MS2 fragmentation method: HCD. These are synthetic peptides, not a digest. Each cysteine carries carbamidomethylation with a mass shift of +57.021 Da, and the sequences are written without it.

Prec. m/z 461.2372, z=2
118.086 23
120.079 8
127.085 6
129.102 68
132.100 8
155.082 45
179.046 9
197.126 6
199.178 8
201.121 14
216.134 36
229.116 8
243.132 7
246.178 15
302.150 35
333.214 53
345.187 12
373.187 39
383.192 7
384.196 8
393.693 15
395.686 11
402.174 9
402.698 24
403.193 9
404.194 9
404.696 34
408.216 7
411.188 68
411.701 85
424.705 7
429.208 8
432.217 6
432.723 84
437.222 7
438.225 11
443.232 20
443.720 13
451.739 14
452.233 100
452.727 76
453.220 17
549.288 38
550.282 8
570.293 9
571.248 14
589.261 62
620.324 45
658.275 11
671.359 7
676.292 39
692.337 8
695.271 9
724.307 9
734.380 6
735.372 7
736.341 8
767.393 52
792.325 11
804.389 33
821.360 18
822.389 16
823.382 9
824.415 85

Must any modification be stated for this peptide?
None.

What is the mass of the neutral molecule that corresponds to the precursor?
Subtract 1.00728 from the m/z and multiply the result by 2: 920.460 Da.

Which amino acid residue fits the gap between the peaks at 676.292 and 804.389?
Spacing 128.097 -> lysine (K), residue mass 128.095.

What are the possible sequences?
PGFASESKV (99%)

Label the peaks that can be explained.
y1 at 118.09, y2 at 246.18, y3 at 333.21, y5 at 549.29, y6 at 620.32, y7 at 767.39, y7 2+ at 384.20, y8 at 824.42, b2 at 155.08, b3 at 302.15, b4 at 373.19, b6 at 589.26, b7 at 676.29, b8 at 804.39, b8 2+ at 402.70, y8-NH3 2+ at 404.19, b6-H2O at 571.25, b8-H2O 2+ at 393.69, a2 at 127.09, precursor-H2O 2+ at 452.23, precursor-NH3 2+ at 452.73, internal SK at 216.13, imm. F at 120.08

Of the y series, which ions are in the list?
y1, y2, y3, y5, y6, y7 and y8.

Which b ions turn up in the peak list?
b2, b3, b4, b6, b7 and b8.